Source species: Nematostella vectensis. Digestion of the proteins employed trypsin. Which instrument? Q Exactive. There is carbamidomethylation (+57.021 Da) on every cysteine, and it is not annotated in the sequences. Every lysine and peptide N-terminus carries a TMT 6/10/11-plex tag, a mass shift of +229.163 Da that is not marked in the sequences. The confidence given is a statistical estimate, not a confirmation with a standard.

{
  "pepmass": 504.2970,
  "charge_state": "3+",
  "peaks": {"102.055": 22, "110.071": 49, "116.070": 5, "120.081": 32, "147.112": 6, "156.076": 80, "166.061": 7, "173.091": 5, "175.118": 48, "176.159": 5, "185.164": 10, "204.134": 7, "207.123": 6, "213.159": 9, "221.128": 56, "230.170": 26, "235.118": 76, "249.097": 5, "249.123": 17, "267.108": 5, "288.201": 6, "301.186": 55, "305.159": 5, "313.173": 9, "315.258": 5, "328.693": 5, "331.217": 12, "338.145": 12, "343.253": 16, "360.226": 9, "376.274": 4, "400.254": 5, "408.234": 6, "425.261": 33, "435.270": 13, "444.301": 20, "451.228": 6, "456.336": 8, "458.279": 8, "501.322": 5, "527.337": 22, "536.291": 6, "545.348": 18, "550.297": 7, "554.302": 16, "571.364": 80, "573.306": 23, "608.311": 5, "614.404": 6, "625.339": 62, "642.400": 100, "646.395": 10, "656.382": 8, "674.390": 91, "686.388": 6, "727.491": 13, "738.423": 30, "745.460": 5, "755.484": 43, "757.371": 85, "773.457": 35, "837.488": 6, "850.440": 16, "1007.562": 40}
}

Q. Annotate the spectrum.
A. 674.390 (b4) | 625.339 (y5) | 110.071 (immonium H) | 175.118 (y1) | 773.457 (b5) | 425.261 (y3) | 738.423 (y6) | 230.170 (cleaved tag) | 527.337 (b3-H2O) | 102.055 (immonium E) | 444.301 (b2) | 545.348 (b3) | 554.302 (y4) | 331.217 (b1) | 338.145 (internal-AEH) | 646.395 (a4) | 313.173 (y5²⁺) | 656.382 (b4-H2O) | 288.201 (y2) | 408.234 (y3-NH3) | 536.291 (y4-H2O) | 837.488 (y7) | 451.228 (internal-IAEH) | 608.311 (y5-NH3) | 745.460 (a5)

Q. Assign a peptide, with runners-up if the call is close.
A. TITEVIAEHIR (0.99)

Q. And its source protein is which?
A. Adenine phosphoribosyltransferase (NEMVEDRAFT_v1g193324, A7STC7), residues 50 to 60.

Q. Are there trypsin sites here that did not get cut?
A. No.